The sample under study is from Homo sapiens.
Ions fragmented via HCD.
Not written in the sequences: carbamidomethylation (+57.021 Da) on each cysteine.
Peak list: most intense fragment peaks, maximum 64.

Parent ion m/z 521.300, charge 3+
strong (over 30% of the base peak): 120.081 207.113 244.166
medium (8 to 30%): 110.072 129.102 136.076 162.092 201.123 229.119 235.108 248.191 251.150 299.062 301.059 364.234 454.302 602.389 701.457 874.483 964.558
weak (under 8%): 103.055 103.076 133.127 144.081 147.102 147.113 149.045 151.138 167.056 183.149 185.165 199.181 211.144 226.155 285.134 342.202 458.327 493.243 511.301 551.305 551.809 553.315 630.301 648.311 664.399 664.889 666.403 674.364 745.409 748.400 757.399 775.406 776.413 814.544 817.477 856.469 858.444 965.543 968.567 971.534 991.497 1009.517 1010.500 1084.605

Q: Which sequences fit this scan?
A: SFLLHFYTVPIPK [near certain, 99%]

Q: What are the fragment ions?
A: 110.072 imm H; 120.081 imm F; 129.102 y1-18; 136.076 imm Y; 147.113 y1; 183.149 internal PI-28; 201.123 internal TV; 207.113 a2; 211.144 internal PI; 226.155 y2-18; 235.108 b2; 244.166 y2; 251.150 internal LH; 285.134 internal HF; 364.234 internal LLH; 454.302 y4; 511.301 internal FLLH; 551.305 y9(2+); 551.809 y9(2+) isotope; 664.399 y11(2+); 745.409 b6; 817.477 y7; 964.558 y8; 991.497 b8-18; 1009.517 b8

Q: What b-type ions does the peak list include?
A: b2, b6 and b8.

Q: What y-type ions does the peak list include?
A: y1, y2, y4, y7, y8, y9 and y11.

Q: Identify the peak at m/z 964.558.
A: The ion at m/z 964.558 is y8, corresponding to the last 8 residues (FYTVPIPK), charge 1+.